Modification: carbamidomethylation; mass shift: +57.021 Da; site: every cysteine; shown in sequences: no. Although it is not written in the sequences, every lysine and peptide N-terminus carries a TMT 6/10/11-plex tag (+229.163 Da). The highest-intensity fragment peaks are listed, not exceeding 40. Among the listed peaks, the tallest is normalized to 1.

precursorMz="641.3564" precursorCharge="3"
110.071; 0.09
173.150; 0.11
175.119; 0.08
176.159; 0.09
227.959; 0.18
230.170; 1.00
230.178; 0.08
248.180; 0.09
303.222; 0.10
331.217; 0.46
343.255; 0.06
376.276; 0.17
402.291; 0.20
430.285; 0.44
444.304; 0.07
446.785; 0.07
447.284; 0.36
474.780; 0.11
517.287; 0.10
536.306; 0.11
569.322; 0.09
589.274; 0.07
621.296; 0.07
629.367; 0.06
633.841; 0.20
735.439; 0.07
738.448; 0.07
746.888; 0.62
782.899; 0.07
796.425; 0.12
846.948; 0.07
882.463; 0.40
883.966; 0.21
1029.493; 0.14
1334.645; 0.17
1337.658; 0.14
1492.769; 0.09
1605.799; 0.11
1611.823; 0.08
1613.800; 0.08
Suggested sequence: TVPEEEDKCK
Probability: 0.99
Alternatives: none close
Precursor mass error: +2.0 ppm
Source protein: Dumpy, isoform Q (dpy, M9PB30)
Protein positions: 1615-1624
Protein's organism: Drosophila melanogaster
Measured neutral mass: 1921.047 Da
Order taken from the database: P3-E4, E6-D7
Ion assignments:
mz,ion
230.170,tag ion
303.222,a1
331.217,b1
376.276,y1
402.291,a2
430.285,b2
447.284,y3++
536.306,y2
569.322,y5++
633.841,y6++
746.888,y8++
796.425,y9++
1029.493,b7
1492.769,y8

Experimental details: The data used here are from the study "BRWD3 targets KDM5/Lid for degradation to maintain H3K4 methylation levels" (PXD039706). The material is from Drosophila melanogaster. Sample conditions: material: embryos; time: 18-24 h after egg laying; extract: anti-HA immunoprecipitation; mixed conditions: BRWD3-HA IP and Oregon-R control IP, 3 replicates each. Protein cleavage by trypsin. The instrument in this experiment was Orbitrap Fusion; ions were fragmented by HCD.